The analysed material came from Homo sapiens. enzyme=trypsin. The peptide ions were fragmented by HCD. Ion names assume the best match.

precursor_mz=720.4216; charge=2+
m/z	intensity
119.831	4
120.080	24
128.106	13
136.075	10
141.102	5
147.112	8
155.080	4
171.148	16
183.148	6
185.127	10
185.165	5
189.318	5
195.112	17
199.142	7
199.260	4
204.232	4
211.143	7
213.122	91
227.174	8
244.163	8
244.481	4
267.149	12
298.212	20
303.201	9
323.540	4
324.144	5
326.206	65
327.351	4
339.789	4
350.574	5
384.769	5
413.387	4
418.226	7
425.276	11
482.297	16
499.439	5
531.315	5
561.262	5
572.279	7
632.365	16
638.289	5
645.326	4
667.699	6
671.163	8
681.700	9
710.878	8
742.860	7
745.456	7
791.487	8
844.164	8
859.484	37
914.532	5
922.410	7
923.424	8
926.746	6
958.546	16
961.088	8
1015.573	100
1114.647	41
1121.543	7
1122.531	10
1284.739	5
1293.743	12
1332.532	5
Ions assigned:
  128.106 a1
  147.112 y1
  185.127 a2
  195.112 b2-H2O
  213.122 b2
  298.212 a3
  303.201 y3
  326.206 b3
  418.226 y4
  425.276 b4
  482.297 b5
  531.315 y5
  632.365 y6
  745.456 y7
  859.484 y8
  958.546 y9
  1015.573 y10
  1114.647 y11
  1284.739 y13
  1293.743 b13
Candidate sequences:
1. [Acetyl]-LGLVGVNLTLDGVK [very likely, 90%]
Modified residues: acetylation on the N-terminus
Calculated monoisotopic mass: 1438.8395 Da
Precursor mass error: -7.6 ppm
Bond coverage: 12 of 13
From protein: ATP-citrate synthase (ACLY, P53396)
Residues: 69-82
Taxon: Homo sapiens
Order taken from the database: G12-V13